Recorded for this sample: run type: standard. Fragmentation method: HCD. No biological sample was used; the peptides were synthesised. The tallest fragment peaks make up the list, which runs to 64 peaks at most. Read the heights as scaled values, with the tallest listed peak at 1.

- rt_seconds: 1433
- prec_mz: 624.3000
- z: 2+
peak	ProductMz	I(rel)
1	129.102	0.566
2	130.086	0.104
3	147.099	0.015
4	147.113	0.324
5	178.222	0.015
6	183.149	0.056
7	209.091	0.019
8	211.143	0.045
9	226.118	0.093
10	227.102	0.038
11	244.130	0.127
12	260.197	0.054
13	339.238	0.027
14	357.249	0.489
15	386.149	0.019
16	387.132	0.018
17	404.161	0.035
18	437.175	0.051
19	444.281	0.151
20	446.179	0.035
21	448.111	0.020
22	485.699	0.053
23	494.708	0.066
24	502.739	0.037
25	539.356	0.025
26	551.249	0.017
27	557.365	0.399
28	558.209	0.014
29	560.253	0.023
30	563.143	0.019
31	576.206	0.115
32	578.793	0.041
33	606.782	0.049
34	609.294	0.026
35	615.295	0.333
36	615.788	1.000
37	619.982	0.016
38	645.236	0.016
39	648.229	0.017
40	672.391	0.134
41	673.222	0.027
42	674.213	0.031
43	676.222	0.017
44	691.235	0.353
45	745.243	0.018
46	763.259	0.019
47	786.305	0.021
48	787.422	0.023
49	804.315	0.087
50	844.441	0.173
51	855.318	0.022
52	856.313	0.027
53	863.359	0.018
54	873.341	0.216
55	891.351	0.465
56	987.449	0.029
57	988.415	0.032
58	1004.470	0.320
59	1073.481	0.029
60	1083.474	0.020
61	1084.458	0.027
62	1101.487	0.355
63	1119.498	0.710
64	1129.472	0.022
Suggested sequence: KDC(+57.02)GDDLSPIK, 0.99
Chemical formula: C51H86N14O20S | Calculated mass: 1246.5864 Da | Order taken from the database: none
Ions assigned: {"129.10": "y(1)-H2O", "130.09": "y(1)-NH3", "147.11": "y(1)", "183.15": "internal-PI-CO", "211.14": "internal-PI", "226.12": "b(2)-H2O", "227.10": "b(2)-NH3", "244.13": "b(2)", "260.20": "y(2)", "339.24": "y(3)-H2O", "357.25": "y(3)", "386.15": "b(3)-H2O", "387.13": "b(3)-NH3", "404.16": "b(3)", "437.18": "b(8)-H2O++", "444.28": "y(4)", "446.18": "b(8)++", "448.11": "internal-DC(+57.02)GD", "485.70": "b(9)-H2O++", "494.71": "b(9)++", "502.74": "y(9)++", "539.36": "y(5)-H2O", "551.25": "b(10)++", "557.37": "y(5)", "560.25": "y(10)++", "576.21": "b(5)", "615.30": "p-H2O++", "615.79": "p-NH3++", "672.39": "y(6)", "673.22": "b(6)-H2O", "674.21": "b(6)-NH3", "691.24": "b(6)", "786.31": "b(7)-H2O", "787.42": "y(7)", "804.32": "b(7)", "844.44": "y(8)", "863.36": "a(8)", "873.34": "b(8)-H2O", "891.35": "b(8)", "987.45": "y(9)-NH3", "1004.47": "y(9)", "1083.47": "b(10)-H2O", "1084.46": "b(10)-NH3", "1101.49": "b(10)", "1119.50": "y(10)"}